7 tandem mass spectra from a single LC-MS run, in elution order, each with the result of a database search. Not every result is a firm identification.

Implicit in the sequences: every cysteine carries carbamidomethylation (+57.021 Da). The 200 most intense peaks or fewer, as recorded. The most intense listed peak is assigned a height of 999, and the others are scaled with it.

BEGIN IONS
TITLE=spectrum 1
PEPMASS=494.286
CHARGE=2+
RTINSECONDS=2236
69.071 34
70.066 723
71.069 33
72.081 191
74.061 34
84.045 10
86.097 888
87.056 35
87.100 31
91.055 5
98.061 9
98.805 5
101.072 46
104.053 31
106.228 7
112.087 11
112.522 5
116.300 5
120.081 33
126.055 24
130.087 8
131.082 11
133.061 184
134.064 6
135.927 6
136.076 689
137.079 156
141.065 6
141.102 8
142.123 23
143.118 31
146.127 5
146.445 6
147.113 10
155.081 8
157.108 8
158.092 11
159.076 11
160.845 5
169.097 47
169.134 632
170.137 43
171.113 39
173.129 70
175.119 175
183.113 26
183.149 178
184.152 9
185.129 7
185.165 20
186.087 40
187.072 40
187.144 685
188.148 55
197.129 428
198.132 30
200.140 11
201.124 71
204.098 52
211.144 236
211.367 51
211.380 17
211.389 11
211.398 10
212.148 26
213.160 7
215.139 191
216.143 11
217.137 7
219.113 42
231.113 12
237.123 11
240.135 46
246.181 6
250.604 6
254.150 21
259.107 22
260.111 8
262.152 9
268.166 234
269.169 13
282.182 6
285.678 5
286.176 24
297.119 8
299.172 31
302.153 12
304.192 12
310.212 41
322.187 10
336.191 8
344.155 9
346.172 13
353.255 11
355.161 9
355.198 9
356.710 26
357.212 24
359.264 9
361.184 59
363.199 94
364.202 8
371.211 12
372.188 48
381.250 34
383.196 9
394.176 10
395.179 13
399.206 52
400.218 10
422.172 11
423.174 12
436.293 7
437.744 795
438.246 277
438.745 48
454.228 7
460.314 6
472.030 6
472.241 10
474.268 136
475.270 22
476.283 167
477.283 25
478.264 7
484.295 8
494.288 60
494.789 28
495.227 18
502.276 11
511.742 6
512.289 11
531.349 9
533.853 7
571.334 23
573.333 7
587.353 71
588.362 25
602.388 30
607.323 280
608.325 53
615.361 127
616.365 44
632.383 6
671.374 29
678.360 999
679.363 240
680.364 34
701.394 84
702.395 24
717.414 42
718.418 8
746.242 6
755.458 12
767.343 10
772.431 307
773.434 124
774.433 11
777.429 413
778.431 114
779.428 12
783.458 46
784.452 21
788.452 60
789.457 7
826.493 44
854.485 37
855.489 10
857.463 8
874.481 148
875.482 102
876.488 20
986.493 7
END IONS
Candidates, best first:
1. IPVAMITSR, low, 55%
2. IPVAMLTSR, low, 45%
Ions assigned under the best match:
ion	m/z
immonium P	70.066
immonium P M+1	71.069
immonium V	72.081
immonium T	74.061
immonium L/I	86.097
immonium L/I M+1	87.100
immonium M	104.053
immonium R-NH3	112.087
int. VA-CO	143.118
y1-H2O	157.108
y1-NH3	158.092
int. PV-CO	169.134
int. PV-CO M+1	170.137
int. VA	171.113
y1	175.119
a2	183.149
a2 M+1	184.152
int. IT-CO	187.144
int. IT-CO M+1	188.148
int. PV	197.129
int. PV M+1	198.132
b2	211.144
int. IT	215.139
int. IT M+1	216.143
y2	262.152
int. PVA	268.166
int. PVA M+1	269.169
int. VAM	302.153
b3	310.212
y3-NH3	346.172
a4	353.255
y3	363.199
y3 M+1	364.202
b4	381.250
int. PVAM	399.206
y8++	437.744
y8++ M+1	438.246
y8++ M+2	438.745
y4	476.283
y4 M+1	477.283
a5	484.295
precursor++	494.288
precursor++ M+1	494.789
b5	512.289
y5	607.323
y5 M+1	608.325
y6	678.360
y6 M+1	679.363
y6 M+2	680.364
y7	777.429
y7 M+1	778.431
y7 M+2	779.428
y8-NH3	857.463
y8	874.481
y8 M+1	875.482
y8 M+2	876.488

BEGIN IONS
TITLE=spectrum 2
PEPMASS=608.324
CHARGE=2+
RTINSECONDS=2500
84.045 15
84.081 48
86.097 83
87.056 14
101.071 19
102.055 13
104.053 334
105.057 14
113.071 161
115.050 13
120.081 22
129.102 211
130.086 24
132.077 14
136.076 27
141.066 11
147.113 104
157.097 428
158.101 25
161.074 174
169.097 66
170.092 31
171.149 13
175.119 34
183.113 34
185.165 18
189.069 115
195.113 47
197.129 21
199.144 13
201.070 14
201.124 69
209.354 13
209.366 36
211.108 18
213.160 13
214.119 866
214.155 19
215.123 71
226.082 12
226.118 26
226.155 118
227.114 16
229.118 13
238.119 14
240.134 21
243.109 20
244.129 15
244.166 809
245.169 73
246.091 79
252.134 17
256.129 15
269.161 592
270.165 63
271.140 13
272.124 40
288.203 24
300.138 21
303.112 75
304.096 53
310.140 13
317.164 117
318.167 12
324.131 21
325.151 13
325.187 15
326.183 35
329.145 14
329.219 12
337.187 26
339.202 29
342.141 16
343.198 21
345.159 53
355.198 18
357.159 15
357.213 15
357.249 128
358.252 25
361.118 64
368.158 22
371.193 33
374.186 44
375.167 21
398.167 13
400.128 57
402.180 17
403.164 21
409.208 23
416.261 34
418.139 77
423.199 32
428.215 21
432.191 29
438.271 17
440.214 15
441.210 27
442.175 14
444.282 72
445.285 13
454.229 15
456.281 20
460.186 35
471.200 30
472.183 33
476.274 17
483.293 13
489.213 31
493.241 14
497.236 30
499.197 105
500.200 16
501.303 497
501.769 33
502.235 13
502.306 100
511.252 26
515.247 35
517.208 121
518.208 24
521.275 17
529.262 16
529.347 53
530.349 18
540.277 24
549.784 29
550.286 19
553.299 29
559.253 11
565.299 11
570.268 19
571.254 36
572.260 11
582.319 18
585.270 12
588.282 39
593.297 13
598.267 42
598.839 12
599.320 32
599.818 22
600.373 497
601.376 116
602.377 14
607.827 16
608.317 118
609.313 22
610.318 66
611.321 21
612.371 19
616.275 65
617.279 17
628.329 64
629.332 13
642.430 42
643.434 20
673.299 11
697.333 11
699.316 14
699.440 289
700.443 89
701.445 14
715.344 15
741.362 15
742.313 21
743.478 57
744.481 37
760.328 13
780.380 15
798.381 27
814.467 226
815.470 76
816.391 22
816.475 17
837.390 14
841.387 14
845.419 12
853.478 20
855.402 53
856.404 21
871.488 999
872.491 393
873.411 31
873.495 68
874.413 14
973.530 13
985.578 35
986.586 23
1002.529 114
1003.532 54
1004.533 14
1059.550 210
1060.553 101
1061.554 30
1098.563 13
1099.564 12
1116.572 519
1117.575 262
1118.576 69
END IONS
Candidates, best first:
1. VGGMGDVVGSLPK, very high, 99%
Mods: none
Explained intensity: 74%
Bond coverage: 12 of 12
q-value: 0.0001
Ions assigned:
ion	m/z
immonium K-NH3	84.081
immonium L/I	86.097
int. GG-CO	87.056
immonium M	104.053
immonium M M+1	105.057
int. GG	115.050
a2	129.102
y1-NH3	130.086
y1	147.113
b2	157.097
b2 M+1	158.101
int. GM-CO	161.074
int. VV-CO	171.149
int. SL-H2O	183.113
int. GM	189.069
int. VV	199.144
int. SL	201.124
b3	214.119
b3 M+1	215.123
int. VGS-H2O	226.118
y2-H2O	226.155
int. VGS	244.129
y2	244.166
y2 M+1	245.169
int. GGM	246.091
int. GDV	272.124
int. GGMG	303.112
int. MGD	304.096
a4	317.164
a4 M+1	318.167
int. VVGS	343.198
b4	345.159
int. GSLP	355.198
int. VGSL	357.213
y3	357.249
y3 M+1	358.252
int. GMGD	361.118
int. GDVV	371.193
a5	374.186
b5	402.180
int. MGDV	403.164
y4	444.282
y4 M+1	445.285
y5-H2O	483.293
a6	489.213
b6-H2O	499.197
b6-H2O M+1	500.200
y5	501.303
y10++	501.769
y5 M+1	502.306
b6	517.208
b6 M+1	518.208
y11-H2O++	521.275
y12-H2O++	549.784
y12-H2O++ M+1	550.286
a7	588.282
b7-H2O	598.267
precursor-H2O++	599.320
precursor-H2O++ M+1	599.818
y6	600.373
y6 M+1	601.376
y6 M+2	602.377
b7	616.275
b7 M+1	617.279
b8-H2O	697.333
y7	699.440
y7 M+1	700.443
y7 M+2	701.445
b8	715.344
y8	814.467
y8 M+1	815.470
y8 M+2	816.475
b10-H2O	841.387
y9-H2O	853.478
y9	871.488
y9 M+1	872.491
y9 M+2	873.495
y10	1002.529
y10 M+1	1003.532
y10 M+2	1004.533
y11	1059.550
y11 M+1	1060.553
y11 M+2	1061.554
y12-H2O	1098.563
y12-H2O M+1	1099.564
y12	1116.572
y12 M+1	1117.575
y12 M+2	1118.576

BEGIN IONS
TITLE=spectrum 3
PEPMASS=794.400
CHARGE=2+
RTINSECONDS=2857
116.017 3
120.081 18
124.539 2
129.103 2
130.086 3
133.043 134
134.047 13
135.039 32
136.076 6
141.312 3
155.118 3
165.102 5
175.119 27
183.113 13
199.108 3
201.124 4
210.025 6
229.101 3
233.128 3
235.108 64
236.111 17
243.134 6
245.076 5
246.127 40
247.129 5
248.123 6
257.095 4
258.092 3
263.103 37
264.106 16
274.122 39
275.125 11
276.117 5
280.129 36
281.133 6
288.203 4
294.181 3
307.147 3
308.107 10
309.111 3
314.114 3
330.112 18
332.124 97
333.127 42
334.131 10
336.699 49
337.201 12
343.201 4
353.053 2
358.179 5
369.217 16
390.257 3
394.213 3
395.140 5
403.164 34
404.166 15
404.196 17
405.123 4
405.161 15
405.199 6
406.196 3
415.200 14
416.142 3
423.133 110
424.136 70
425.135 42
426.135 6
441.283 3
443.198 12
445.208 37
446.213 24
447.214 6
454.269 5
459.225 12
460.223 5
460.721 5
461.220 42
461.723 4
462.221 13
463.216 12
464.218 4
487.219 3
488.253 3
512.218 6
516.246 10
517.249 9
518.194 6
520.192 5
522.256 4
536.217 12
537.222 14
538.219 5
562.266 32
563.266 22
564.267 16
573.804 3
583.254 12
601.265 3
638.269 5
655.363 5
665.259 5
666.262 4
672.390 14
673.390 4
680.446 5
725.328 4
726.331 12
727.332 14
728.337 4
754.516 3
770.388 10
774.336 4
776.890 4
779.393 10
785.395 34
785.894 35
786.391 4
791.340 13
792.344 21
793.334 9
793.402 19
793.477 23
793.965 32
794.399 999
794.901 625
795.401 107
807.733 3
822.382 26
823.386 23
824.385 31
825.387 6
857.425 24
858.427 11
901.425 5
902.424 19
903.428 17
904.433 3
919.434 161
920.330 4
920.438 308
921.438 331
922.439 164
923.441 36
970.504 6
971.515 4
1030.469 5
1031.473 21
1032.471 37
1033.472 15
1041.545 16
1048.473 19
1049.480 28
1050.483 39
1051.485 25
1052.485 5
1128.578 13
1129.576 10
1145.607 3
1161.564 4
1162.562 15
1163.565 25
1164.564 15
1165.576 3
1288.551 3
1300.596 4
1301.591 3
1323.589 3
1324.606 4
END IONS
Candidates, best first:
1. (-17.03)-QSMLSALSDNNRLR, high, 90%
Mods: cyclisation to pyroglutamate on the N-terminus
Explained intensity: 40%
Bond coverage: 6 of 13
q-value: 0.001
Ions assigned:
ion	m/z
y1	175.119
y2	288.203
b3	330.112
a4	415.200
b4	443.198
b5-H2O	512.218
b6-H2O	583.254
b6	601.265
y5-NH3	655.363
y5	672.390
y5 M+1	673.390
y6-NH3	770.388
precursor-H2O++	785.395
precursor-H2O++ M+1	785.894
precursor-H2O++ M+2	786.391
precursor++	794.399
precursor++ M+1	794.901
precursor++ M+2	795.401
y7-NH3	857.425
y7-NH3 M+1	858.427
y8-NH3	970.504
y8-NH3 M+1	971.515
y9-NH3	1041.545
y10-NH3	1128.578
y10-NH3 M+1	1129.576
y10	1145.607
b12	1300.596
b12 M+1	1301.591

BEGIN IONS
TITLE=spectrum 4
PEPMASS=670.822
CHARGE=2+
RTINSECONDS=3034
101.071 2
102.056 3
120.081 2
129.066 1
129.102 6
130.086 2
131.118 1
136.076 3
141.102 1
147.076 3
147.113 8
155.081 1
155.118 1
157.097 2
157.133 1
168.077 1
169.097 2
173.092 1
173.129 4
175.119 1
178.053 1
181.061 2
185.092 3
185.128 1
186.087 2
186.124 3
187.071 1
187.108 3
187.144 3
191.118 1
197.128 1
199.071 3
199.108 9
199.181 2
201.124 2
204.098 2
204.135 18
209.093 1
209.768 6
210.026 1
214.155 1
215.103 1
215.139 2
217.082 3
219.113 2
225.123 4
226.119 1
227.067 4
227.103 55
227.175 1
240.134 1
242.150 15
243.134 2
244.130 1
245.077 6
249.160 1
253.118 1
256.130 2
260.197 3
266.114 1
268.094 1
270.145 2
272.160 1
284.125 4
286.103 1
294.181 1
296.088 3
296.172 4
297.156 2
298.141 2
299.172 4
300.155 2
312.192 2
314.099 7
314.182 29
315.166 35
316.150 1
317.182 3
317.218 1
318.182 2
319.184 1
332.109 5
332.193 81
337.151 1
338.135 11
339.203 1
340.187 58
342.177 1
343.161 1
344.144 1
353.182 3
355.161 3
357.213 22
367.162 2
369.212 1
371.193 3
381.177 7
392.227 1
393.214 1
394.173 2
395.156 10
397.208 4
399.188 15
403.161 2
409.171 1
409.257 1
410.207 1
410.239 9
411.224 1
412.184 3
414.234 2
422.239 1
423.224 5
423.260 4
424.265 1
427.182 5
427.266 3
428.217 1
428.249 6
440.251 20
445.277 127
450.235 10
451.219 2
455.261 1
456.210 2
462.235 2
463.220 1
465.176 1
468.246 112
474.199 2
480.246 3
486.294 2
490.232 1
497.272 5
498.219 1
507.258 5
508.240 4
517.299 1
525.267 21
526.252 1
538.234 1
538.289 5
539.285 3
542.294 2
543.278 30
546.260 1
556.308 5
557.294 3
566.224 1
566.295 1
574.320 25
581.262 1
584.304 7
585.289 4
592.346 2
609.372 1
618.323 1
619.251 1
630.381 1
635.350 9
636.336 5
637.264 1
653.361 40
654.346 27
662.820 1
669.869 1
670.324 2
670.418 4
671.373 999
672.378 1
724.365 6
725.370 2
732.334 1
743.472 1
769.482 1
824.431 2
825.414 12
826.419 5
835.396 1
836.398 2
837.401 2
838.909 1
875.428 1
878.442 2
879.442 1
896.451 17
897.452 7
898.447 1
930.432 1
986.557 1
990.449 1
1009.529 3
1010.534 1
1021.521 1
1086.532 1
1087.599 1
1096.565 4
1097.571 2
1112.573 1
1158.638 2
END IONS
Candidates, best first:
1. EDSLATWDYLK, high, 90%
Mods: none
Explained intensity: 6%
Bond coverage: 9 of 10
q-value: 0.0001
Ions assigned:
ion	m/z
a1	102.056
y1-H2O	129.102
y1-NH3	130.086
immonium Y	136.076
y1	147.113
a2	217.082
b2-H2O	227.067
b2	245.077
y2	260.197
b3-H2O	314.099
b3	332.109
y3	423.260
y3 M+1	424.265
b4-H2O	427.182
b5-H2O	498.219
y4	538.289
y5	724.365
y5 M+1	725.370
y6	825.414
y6 M+1	826.419
y7-H2O	878.442
y7-H2O M+1	879.442
y7	896.451
y7 M+1	897.452
y8	1009.529
y8 M+1	1010.534
y9	1096.565
y9 M+1	1097.571

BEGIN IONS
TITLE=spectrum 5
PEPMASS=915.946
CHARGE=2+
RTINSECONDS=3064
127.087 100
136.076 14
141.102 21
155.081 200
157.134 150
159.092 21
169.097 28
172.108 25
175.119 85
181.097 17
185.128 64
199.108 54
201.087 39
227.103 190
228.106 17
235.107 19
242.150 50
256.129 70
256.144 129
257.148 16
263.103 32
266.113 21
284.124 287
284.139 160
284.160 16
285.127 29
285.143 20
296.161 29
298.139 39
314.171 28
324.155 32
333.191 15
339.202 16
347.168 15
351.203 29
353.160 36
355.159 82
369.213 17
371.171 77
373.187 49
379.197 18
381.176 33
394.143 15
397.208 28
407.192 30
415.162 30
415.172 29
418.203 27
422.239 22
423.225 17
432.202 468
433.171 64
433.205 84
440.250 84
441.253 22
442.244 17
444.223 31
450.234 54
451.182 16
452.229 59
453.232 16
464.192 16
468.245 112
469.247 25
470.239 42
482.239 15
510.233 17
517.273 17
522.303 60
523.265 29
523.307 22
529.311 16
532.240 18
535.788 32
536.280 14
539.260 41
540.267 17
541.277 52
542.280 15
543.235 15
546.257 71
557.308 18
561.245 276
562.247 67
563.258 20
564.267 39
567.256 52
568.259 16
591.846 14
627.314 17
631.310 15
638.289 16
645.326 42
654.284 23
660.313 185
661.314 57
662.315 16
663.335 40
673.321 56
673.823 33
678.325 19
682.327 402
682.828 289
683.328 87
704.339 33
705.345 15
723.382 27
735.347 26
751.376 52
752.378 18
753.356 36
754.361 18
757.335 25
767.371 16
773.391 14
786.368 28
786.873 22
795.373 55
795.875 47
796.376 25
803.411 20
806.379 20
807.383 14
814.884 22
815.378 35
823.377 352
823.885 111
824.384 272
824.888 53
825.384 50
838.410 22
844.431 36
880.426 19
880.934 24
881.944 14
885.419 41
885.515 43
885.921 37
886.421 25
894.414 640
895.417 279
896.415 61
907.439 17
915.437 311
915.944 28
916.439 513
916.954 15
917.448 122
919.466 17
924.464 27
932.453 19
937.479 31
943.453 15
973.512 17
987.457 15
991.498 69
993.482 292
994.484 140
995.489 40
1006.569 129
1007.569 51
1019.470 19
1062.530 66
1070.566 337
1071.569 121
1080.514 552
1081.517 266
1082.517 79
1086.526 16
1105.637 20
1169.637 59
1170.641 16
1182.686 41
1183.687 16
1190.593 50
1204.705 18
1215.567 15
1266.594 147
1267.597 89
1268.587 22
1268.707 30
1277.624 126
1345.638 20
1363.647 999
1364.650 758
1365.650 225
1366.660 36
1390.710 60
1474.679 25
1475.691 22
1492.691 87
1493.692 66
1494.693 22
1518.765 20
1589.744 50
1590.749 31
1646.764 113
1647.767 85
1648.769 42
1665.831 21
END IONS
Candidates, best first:
1. AIGPEPWSVAYVEPCR, very high, 99%
Mods: only the fixed ones
Explained intensity: 71%
Bond coverage: 14 of 15
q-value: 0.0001
Ions assigned:
ion	m/z
int. GP-CO	127.087
immonium Y	136.076
int. GP	155.081
a2	157.134
immonium W	159.092
y1	175.119
b2	185.128
int. PE-CO	199.108
int. PE	227.103
int. PE M+1	228.106
int. AY	235.107
b3	242.150
int. PW-CO	256.144
int. PW-CO M+1	257.148
int. GPE-H2O	266.113
int. GPE	284.124
int. PW	284.139
int. GPE M+1	285.127
int. PW M+1	285.143
int. PEP	324.155
b4	339.202
int. PWS-H2O	353.160
int. PWS	371.171
int. WSV	373.187
int. GPEP	381.176
int. IGPE	397.208
y3-NH3	415.172
y3	432.202
y3 M+1	433.205
a5	440.250
a5 M+1	441.253
int. WSVA	444.223
b5-H2O	450.234
b5	468.245
b5 M+1	469.247
int. PWSV	470.239
int. PEPW	510.233
int. PWSVA	541.277
int. PWSVA M+1	542.280
y4-H2O	543.235
y4	561.245
y4 M+1	562.247
y5	660.313
y5 M+1	661.314
y5 M+2	662.315
y11-H2O++	673.321
y11-H2O++ M+1	673.823
y11++	682.327
y11++ M+1	682.828
y11++ M+2	683.328
int. PWSVAY	704.339
int. PWSVAY M+1	705.345
a7	723.382
b7	751.376
b7 M+1	752.378
y13-H2O++	786.368
y13-H2O++ M+1	786.873
y13++	795.373
y13++ M+1	795.875
y13++ M+2	796.376
y14-H2O++	814.884
y14-NH3++	815.378
y6	823.377
y6 M+1	824.384
y6 M+2	825.384
b8	838.410
y15++	880.426
y15++ M+1	880.934
y7	894.414
y7 M+1	895.417
y7 M+2	896.415
precursor-NH3++	907.439
precursor++	915.944
b9-H2O	919.466
b9	937.479
y8	993.482
y8 M+1	994.484
y8 M+2	995.489
y9	1080.514
y9 M+1	1081.517
y9 M+2	1082.517
y10	1266.594
y10 M+1	1267.597
y11-H2O	1345.638
y11	1363.647
y11 M+1	1364.650
y11 M+2	1365.650
y11 M+3	1366.660
y12-H2O	1474.679
y12-H2O M+1	1475.691
y12	1492.691
y12 M+1	1493.692
y12 M+2	1494.693
y13	1589.744
y13 M+1	1590.749
y14	1646.764
y14 M+1	1647.767
y14 M+2	1648.769

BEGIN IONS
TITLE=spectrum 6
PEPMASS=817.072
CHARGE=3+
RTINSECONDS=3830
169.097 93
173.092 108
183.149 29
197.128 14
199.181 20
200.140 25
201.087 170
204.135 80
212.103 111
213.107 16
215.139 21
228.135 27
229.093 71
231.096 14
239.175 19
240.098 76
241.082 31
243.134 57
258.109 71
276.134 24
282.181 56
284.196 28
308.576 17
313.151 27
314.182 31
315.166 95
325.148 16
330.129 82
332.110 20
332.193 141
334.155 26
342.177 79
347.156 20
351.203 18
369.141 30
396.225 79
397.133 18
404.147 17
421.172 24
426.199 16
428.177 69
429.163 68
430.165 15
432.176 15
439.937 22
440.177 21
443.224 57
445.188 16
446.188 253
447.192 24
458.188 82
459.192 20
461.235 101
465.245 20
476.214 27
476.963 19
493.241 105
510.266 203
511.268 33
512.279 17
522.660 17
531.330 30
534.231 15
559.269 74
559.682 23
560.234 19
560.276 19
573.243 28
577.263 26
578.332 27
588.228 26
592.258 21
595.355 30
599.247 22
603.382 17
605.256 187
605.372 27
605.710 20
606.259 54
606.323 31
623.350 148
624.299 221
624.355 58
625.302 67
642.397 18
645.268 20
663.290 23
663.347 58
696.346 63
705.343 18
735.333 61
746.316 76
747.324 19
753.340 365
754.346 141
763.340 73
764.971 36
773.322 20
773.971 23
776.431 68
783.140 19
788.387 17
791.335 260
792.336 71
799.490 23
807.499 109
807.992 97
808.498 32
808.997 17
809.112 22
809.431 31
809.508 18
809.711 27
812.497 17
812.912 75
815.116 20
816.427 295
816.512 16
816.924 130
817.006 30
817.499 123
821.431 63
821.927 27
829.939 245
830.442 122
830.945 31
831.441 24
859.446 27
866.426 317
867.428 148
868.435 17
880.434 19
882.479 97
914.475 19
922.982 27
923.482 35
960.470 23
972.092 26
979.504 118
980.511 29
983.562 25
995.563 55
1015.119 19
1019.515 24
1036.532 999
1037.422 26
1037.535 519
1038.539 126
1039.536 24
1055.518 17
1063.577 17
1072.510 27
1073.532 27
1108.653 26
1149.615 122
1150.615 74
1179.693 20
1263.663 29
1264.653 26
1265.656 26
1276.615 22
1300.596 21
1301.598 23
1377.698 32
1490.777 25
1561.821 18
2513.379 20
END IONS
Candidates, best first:
1. AEEQFWPALNNIGLIEYEQGK, very high, 99%
Mods: none
Explained intensity: 67%
Bond coverage: 18 of 20
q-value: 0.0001
Ions assigned:
ion	m/z
int. PA	169.097
a2	173.092
int. LN-CO	200.140
b2	201.087
y2	204.135
int. IE-CO	215.139
int. LN	228.135
int. NN	229.093
int. EQ-H2O	240.098
int. IE	243.134
int. EQ	258.109
int. QF	276.134
int. PAL	282.181
int. IGL	284.196
y3-H2O	314.182
y3-NH3	315.166
b3	330.129
y3	332.193
int. FW	334.155
int. LNN	342.177
int. PALN	396.225
int. YEQ	421.172
b4-H2O	440.177
y4-H2O	443.224
b4	458.188
b4 M+1	459.192
y4	461.235
int. PALNN	510.266
int. PALNN M+1	511.268
int. QFWP	559.269
int. QFWP M+1	560.276
a5	577.263
b5-NH3	588.228
b5	605.256
b5 M+1	606.259
int. PALNNI	623.350
y5	624.299
int. PALNNI M+1	624.355
y5 M+1	625.302
y6-H2O	735.333
y6	753.340
y6 M+1	754.346
a6	763.340
b6-H2O	773.322
b6	791.335
b6 M+1	792.336
y15-NH3++	821.431
y15-NH3++ M+1	821.927
y15++	829.939
y15++ M+1	830.442
y15++ M+2	830.945
y15++ M+3	831.441
y7	866.426
y7 M+1	867.428
y7 M+2	868.435
y16-NH3++	914.475
y16++	922.982
y16++ M+1	923.482
y8	979.504
y8 M+1	980.511
y9	1036.532
y9 M+1	1037.535
y9 M+2	1038.539
y9 M+3	1039.536
b9	1072.510
y10	1149.615
y10 M+1	1150.615
y11	1263.663
b11	1300.596
b11 M+1	1301.598
y12	1377.698
y13	1490.777
y14	1561.821

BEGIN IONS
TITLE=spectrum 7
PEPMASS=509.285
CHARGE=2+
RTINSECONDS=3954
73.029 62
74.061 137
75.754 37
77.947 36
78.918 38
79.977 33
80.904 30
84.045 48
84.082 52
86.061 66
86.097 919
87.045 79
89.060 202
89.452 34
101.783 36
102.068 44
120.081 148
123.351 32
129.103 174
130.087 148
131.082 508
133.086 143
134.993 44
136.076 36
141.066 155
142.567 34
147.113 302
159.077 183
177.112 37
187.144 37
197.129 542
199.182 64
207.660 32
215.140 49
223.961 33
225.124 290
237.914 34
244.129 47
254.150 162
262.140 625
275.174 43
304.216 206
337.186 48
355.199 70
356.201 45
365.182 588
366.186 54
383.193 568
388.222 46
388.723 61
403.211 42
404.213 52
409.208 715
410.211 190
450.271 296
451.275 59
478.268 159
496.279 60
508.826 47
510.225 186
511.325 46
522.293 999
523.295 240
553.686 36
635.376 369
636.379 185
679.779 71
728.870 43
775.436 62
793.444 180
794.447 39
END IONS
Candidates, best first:
1. (-17.03)-QLGTILFDK, very high, 99%
Mods: cyclisation to pyroglutamate on the N-terminus
Explained intensity: 79%
Bond coverage: 6 of 8
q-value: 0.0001
Ions assigned:
ion	m/z
immonium T	74.061
a1	84.045
immonium K-NH3	84.082
immonium L/I	86.097
immonium F	120.081
y1-H2O	129.103
y1-NH3	130.087
int. GT-CO	131.082
int. GT-H2O	141.066
y1	147.113
int. GT	159.077
int. TI-CO	187.144
a2	197.129
int. TI	215.140
b2	225.124
y2-H2O	244.129
a3	254.150
y2	262.140
a4	355.199
b4-H2O	365.182
b4-H2O M+1	366.186
b4	383.193
y7-H2O++	388.222
y3	409.208
y3 M+1	410.211
b5-H2O	478.268
b5	496.279
y4	522.293
y4 M+1	523.295
y5	635.376
y5 M+1	636.379
y7-H2O	775.436
y7	793.444
y7 M+1	794.447

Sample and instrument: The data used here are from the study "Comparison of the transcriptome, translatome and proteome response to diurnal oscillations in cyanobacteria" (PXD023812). Species of origin: Synechocystis sp. PCC 6803 substr. GT-I. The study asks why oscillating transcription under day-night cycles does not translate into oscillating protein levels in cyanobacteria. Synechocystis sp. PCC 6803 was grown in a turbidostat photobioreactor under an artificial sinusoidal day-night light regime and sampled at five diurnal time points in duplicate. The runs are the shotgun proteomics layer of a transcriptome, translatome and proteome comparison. Recorded for this sample: strain: PCC 6803 substrain GT-I; material: cells; medium: BG-11; setting: turbidostat photobioreactor, artificial day-night light regime, 7% CO2. Digestion was done with trypsin. Instrument and fragmentation method: Q Exactive HF, HCD.